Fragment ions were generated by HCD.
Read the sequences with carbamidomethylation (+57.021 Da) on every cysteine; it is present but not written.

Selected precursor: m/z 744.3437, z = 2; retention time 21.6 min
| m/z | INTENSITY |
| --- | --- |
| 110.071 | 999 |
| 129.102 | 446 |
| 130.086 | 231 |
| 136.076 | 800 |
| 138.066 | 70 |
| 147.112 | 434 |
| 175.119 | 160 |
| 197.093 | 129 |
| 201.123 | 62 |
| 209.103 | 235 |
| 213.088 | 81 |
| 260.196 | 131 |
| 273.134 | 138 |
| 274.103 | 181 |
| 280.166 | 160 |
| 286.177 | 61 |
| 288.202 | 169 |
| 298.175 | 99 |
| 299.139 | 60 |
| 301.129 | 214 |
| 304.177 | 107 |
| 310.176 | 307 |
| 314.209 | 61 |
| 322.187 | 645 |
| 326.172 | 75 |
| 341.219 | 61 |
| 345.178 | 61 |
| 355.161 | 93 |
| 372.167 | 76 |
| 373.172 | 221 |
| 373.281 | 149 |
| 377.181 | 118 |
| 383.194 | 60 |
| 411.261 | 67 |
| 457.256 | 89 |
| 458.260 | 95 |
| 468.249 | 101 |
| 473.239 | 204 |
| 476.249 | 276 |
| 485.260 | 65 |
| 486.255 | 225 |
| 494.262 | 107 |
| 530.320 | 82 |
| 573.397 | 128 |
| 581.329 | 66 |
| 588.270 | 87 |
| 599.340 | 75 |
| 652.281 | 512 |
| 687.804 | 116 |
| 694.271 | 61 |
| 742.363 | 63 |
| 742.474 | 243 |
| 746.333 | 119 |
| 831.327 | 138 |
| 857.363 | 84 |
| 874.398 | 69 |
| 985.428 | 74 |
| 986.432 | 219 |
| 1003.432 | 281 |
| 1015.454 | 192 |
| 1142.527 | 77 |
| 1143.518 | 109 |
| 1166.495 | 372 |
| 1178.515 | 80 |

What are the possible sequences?
1) IAHYEQSADYYK, firm

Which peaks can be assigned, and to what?
147.112 is y1, 310.176 is y2, 473.239 is y3, 588.270 is y4, 746.333 is y6, 874.398 is y7, 1003.432 is y8, 1166.495 is y9, 652.281 is y10^2, 687.804 is y11^2, 322.187 is b3, 485.260 is b4, 742.363 is b6, 1015.454 is b9, 1178.515 is b10, 129.102 is y1-18, 130.086 is y1-17, 857.363 is y7-17, 985.428 is y8-18, 304.177 is b3-18, 457.256 is a4, 209.103 is int AH, 273.134 is int HY-28, 274.103 is int SAD, 301.129 is int HY, 372.167 is int AHY, 110.071 is imm. H, 136.076 is imm. Y

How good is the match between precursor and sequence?
The computed m/z is 744.3437; the error is therefore 0.0 ppm.

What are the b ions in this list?
b3, b4, b6, b9 and b10.

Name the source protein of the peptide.
Alpha-soluble NSF attachment protein (NAPA, P54920), residues 142 to 153 (not unique: other genes encoding it, 1).

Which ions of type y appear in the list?
y1, y2, y3, y4, y6, y7, y8, y9, y10 and y11.